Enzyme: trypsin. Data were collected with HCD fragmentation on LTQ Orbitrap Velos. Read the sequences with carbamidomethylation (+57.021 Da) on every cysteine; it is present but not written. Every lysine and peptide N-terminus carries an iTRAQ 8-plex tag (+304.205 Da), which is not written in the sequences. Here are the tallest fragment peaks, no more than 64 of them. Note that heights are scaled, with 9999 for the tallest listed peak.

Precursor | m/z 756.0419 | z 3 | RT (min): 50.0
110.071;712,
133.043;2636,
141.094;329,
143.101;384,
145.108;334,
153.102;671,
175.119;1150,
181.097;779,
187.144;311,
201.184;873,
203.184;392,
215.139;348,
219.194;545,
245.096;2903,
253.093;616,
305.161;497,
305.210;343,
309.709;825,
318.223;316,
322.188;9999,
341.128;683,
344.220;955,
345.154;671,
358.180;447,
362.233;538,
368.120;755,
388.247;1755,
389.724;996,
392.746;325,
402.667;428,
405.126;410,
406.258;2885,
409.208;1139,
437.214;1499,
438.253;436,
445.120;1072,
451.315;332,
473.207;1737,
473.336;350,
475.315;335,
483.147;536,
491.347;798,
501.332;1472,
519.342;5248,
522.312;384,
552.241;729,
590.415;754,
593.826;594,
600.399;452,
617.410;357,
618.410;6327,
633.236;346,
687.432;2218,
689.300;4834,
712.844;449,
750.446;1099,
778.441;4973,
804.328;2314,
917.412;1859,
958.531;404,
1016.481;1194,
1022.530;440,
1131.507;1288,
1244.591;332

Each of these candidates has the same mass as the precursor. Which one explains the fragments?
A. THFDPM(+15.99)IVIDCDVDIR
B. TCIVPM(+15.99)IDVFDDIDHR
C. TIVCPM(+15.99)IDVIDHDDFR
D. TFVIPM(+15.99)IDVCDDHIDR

C
The number of matched b and y ions is 2 for A, 8 for B, 17 for C and 2 for D.

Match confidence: 99%
Interpreted peaks:
175.119 → y1
322.188 → y2
437.214 → y3
552.241 → y4
689.300 → y5
345.154 → y5^2
804.328 → y6
402.667 → y6^2
917.412 → y7
1016.481 → y8
1131.507 → y9
1244.591 → y10
406.258 → b1
519.342 → b2
618.410 → b3
778.441 → b4
1022.530 → b6
305.161 → y2-NH3
501.332 → b2-H2O
600.399 → b3-H2O
958.531 → b6-CH4SO
491.347 → a2
590.415 → a3
750.446 → a4
245.096 → internal-PM(+15.99)
253.093 → internal-DH
358.180 → internal-PM(+15.99)I
368.120 → internal-DHD
405.126 → internal-CPM(+15.99)
473.207 → internal-PM(+15.99)ID
483.147 → internal-DHDD
110.071 → imm(H)
133.043 → imm(C(cam))
305.210 → cleaved tag